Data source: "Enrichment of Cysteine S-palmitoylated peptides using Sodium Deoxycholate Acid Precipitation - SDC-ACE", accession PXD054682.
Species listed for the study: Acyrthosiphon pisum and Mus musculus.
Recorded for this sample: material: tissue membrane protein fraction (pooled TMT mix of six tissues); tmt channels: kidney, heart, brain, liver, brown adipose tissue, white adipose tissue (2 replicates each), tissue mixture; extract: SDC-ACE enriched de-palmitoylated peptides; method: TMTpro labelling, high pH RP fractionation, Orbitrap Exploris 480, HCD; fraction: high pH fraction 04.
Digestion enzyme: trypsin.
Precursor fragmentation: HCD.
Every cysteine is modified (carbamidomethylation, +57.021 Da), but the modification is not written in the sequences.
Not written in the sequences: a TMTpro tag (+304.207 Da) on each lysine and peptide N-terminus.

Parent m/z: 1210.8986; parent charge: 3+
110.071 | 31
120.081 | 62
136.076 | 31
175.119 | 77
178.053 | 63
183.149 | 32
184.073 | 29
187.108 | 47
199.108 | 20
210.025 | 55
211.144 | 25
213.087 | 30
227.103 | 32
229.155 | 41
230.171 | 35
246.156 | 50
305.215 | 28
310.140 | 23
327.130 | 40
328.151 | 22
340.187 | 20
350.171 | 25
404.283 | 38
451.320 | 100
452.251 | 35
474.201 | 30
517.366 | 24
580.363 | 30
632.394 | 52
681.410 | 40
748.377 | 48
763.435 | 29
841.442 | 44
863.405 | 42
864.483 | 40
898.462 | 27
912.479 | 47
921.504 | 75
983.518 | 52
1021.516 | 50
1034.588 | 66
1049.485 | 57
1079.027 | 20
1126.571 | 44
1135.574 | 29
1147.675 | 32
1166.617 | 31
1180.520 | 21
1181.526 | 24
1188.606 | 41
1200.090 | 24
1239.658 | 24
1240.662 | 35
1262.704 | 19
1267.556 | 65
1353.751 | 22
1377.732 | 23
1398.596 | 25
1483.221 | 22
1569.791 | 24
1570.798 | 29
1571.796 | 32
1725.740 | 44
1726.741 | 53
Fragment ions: [(175.119, "y1 +R"), (246.156, "y2 +A"), (748.377, "y7"), (863.405, "y8 +D"), (1049.485, "y9 +W"), (1180.520, "y10 +M"), (1267.556, "y11 +S"), (1398.596, "y12 +M"), (1725.740, "y15 +PET"), (404.283, "b1 +V"), (517.366, "b2 +L"), (632.394, "b3 +D"), (763.435, "b4 +M"), (864.483, "b5 +T"), (921.504, "b6 +G"), (1034.588, "b7 +L"), (1147.675, "b8 +L"), (1262.704, "b9 +D"), (1377.732, "b10 +D"), (310.140, "internal PET-H2O"), (328.151, "internal PET"), (305.215, "cleaved tag"), (1181.526, "y10 isotope"), (1726.741, "y15 isotope")]
Candidate: VLDMTGLLDDGVEQDPETMSMWDCTAAVAR
Est. probability: 99%
Monoisotopic mass: 3629.6682 Da
Bonds covered: 19 of 29
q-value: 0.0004
From protein: Leucine-rich repeat-containing protein 14 (Lrrc14, Q8VC16)
Neutral mass: 3629.674 Da
Stretches of unproven order: G11-D15, P16-T18, C24-V28